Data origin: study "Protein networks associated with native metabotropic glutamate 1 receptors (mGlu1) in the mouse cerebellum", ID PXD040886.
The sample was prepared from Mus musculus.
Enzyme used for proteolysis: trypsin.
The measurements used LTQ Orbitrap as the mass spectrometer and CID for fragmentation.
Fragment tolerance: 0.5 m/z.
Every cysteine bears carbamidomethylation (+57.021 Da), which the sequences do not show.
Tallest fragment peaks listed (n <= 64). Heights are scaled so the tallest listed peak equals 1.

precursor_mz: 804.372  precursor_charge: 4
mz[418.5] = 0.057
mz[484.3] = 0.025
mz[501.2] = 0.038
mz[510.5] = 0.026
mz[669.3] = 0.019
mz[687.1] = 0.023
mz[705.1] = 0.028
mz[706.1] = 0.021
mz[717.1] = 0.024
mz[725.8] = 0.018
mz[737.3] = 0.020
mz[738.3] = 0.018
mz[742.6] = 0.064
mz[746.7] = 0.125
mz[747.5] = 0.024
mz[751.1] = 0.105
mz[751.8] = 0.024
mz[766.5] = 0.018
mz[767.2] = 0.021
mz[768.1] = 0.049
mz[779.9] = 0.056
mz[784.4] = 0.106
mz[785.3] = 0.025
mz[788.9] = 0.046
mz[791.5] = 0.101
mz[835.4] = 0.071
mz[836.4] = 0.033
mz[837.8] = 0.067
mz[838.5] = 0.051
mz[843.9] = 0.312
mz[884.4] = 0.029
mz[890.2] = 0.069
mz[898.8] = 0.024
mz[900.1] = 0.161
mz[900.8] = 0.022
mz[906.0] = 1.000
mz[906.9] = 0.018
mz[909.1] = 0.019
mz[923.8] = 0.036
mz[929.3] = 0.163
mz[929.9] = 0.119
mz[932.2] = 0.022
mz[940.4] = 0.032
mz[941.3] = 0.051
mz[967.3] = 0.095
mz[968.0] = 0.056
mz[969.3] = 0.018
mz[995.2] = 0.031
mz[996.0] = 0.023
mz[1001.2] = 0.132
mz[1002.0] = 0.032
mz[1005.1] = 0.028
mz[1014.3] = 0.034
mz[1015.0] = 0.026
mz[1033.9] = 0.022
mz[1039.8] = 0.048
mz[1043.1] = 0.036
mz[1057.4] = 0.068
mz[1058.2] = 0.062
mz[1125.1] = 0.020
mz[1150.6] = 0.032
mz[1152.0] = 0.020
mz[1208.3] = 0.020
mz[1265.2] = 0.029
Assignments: none
Best hit: none found
Measured neutral mass: 3213.459 Da